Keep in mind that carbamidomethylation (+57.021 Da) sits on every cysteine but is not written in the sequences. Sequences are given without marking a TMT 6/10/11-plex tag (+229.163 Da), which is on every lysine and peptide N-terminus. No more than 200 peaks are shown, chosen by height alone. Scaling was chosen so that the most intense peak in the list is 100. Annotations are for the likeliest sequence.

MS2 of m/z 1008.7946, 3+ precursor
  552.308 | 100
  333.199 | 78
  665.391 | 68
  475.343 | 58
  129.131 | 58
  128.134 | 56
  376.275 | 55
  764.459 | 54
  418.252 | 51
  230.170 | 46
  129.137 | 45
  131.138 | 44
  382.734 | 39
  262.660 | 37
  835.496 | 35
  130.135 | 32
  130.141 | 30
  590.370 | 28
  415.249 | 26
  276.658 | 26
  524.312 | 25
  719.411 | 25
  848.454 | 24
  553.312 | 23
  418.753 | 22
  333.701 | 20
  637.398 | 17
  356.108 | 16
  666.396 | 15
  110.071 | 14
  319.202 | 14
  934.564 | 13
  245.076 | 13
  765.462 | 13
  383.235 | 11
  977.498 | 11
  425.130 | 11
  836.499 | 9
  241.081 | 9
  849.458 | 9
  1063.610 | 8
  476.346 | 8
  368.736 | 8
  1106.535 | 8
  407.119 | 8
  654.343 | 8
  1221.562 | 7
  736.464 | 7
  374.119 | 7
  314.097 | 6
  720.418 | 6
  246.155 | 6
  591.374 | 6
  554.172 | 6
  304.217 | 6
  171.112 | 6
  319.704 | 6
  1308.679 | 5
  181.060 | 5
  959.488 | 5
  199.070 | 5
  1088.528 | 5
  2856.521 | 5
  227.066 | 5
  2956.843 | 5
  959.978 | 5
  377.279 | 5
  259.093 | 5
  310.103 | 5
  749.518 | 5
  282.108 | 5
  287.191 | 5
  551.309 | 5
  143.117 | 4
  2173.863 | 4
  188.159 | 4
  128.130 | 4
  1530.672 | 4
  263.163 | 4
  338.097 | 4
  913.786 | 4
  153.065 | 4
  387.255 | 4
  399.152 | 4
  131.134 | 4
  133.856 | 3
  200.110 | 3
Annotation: immonium H (110.071) | reporter (128.130) | reporter (128.134) | reporter (129.131) | reporter (129.137) | reporter (130.135) | reporter (130.141) | reporter (131.134) | reporter (131.138) | int. VA-CO (143.117) | int. VA (171.112) | int. ED-H2O (227.066) | cleaved tag (230.170) | int. EE-H2O (241.081) | int. ED (245.076) | int. EE (259.093) | b3 2+ (276.658) | b1 (287.191) | b4 2+ (333.199) | b4 2+ iso1 (333.701) | int. EED-H2O (356.108) | int. EED (374.119) | y1 (376.275) | y1 iso1 (377.279) | b5 2+ (382.734) | b5 2+ iso1 (383.235) | a2 (387.255) | b2 (415.249) | b6 2+ (418.252) | b6 2+ iso1 (418.753) | y2 (475.343) | y2 iso1 (476.346) | a3 (524.312) | b3 (552.308) | b3 iso1 (553.312) | y3 (590.370) | y3 iso1 (591.374) | a4 (637.398) | b10 2+ (654.343) | b4 (665.391) | b4 iso1 (666.396) | y4 (719.411) | y4 iso1 (720.418) | a5 (736.464) | b5 (764.459) | b5 iso1 (765.462) | b6 (835.496) | b6 iso1 (836.499) | y5 (848.454) | y5 iso1 (849.458) | b7 (934.564) | y6-H2O (959.488) | y6 (977.498) | b8 (1063.610) | y7-H2O (1088.528) | y7 (1106.535) | y8 (1221.562)
Assignment: GQHLVAVEEDAES(ph)EDEEEEDVK (99%)
Formula: C117[13C]8H197N28[15N]2O54P; Bond coverage: 17 of 21; Organism: Homo sapiens; Residues whose order the peaks leave open: E9-D10, A11-E14

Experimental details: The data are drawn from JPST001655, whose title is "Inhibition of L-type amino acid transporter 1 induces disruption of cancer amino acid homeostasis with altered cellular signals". The sample derives from Homo sapiens. Conditions of this sample: material: biliary tract cancer cells; strain: KKU-100; time: 30 min; extract: Fe(III)-IMAC phosphopeptide enrichment. Proteolysis: trypsin. MS instrument: Q Exactive.